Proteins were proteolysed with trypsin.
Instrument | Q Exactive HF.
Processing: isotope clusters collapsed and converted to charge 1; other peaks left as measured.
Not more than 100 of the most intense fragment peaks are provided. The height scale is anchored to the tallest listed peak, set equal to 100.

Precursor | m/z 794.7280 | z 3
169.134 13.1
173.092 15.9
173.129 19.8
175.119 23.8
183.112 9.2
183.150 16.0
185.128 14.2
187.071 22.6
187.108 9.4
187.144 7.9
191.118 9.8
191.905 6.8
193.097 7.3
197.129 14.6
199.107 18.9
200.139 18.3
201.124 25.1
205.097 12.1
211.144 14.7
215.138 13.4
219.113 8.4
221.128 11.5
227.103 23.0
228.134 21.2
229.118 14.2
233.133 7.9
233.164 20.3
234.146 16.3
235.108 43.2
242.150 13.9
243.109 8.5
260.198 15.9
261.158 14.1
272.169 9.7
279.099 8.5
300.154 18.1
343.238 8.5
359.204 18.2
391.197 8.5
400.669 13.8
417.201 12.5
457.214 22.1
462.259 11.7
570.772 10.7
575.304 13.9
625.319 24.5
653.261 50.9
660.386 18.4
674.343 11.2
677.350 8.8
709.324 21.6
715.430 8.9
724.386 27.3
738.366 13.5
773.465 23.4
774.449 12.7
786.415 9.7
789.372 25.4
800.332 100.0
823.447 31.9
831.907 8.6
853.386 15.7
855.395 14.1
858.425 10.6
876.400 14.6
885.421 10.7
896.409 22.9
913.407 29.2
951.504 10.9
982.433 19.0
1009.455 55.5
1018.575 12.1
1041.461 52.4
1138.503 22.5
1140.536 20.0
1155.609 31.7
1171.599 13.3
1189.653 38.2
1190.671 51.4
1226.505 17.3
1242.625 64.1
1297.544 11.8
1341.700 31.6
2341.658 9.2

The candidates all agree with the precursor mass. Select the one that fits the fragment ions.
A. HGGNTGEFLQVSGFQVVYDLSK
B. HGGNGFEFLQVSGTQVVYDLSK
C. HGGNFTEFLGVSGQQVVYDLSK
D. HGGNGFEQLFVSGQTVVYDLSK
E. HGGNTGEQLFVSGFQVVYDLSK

A
For the b and y ions, the match counts are 17 for A, 6 for B, 6 for C, 5 for D and 13 for E.

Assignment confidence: 0.99
Fragment ions:
234.146: y2
391.197: internal-VSGF
400.669: b8(2+)
457.214: b9(2+)
462.259: y4
570.772: b11(2+)
625.319: y5
653.261: b7
724.386: y6
800.332: b8
823.447: y7
885.421: a9
913.407: b9
951.504: y8
1009.455: b19-H2O(2+)
1041.461: b10
1140.536: b11
1155.609: y10
1242.625: y11
1341.700: y12